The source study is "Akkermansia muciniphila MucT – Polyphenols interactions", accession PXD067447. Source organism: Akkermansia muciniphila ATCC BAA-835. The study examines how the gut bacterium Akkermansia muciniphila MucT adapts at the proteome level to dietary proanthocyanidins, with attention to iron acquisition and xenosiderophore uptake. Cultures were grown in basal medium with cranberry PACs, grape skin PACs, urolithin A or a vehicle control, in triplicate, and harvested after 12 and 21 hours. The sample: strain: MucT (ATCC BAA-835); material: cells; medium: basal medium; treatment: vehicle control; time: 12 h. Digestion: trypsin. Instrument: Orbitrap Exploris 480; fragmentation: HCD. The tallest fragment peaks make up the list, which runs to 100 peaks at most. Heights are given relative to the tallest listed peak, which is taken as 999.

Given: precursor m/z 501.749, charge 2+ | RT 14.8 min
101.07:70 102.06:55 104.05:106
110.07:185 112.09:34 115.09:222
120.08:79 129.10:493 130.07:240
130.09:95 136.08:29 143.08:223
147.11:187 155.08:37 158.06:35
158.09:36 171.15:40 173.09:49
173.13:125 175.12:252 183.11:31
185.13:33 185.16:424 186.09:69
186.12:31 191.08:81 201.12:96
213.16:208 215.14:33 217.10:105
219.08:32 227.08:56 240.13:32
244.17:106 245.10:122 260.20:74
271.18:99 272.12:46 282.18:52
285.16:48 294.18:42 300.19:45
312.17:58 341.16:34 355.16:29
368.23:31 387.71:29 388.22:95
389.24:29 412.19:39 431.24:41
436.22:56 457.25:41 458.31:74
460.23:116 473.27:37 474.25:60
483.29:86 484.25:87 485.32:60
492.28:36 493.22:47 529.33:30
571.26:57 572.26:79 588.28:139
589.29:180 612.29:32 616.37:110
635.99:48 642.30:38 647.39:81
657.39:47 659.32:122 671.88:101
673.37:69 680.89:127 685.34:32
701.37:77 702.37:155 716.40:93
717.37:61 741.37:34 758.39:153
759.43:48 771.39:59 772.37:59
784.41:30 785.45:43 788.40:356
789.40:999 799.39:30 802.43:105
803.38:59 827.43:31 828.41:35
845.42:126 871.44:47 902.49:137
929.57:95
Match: (+26.02)-MSVNNHFK [65%]; or another sequence or form [35%]
Observed mass: 1001.483 Da
Assignments: 129.10: y1-H2O, 130.07: a1, 147.11: y1, 110.07: imm. H, 758.39: y6, 845.42: y7, 659.32: y5, 245.10: b2, 104.05: imm. M, 217.10: a2, 130.09: y1-NH3, 120.08: imm. F, 227.08: b2-H2O, 294.18: y2, 431.24: y3, 642.30: y5-NH3, 158.06: b1, 741.37: y6-NH3, 355.16: b6++